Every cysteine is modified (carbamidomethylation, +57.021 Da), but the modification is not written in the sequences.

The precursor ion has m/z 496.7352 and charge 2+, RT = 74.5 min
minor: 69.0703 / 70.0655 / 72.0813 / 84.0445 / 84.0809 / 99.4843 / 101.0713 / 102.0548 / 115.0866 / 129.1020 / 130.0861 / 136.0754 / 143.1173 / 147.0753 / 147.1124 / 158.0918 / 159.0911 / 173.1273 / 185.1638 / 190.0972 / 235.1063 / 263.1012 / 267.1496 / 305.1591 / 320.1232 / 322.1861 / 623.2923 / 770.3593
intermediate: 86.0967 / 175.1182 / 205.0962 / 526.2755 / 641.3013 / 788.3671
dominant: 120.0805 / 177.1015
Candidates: {"GFFDGFFR": 0.99}
Modified residues: none; Error: +0.6 ppm; Explained intensity: 76%; Bonds covered: 5 of 7; Residues whose order the peaks leave open: G1-F2, G5-F6
Peak labels: [(120.08, "F immonium"), (177.10, "a2"), (526.28, "y4"), (641.30, "y5"), (788.37, "y6"), (175.12, "y1"), (205.10, "b2"), (305.16, "y2-NH3"), (320.12, "internal FDG"), (235.11, "internal FD-CO"), (263.10, "internal FD"), (158.09, "y1-NH3"), (322.19, "y2"), (623.29, "y5-H2O"), (770.36, "y6-H2O")]

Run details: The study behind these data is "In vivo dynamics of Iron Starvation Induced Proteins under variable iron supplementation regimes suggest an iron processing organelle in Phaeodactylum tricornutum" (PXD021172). The origin of the sample is Phaeodactylum tricornutum. Conditions of this sample: material: cells. Protease: trypsin. Tandem mass spectra were obtained on Q Exactive Plus.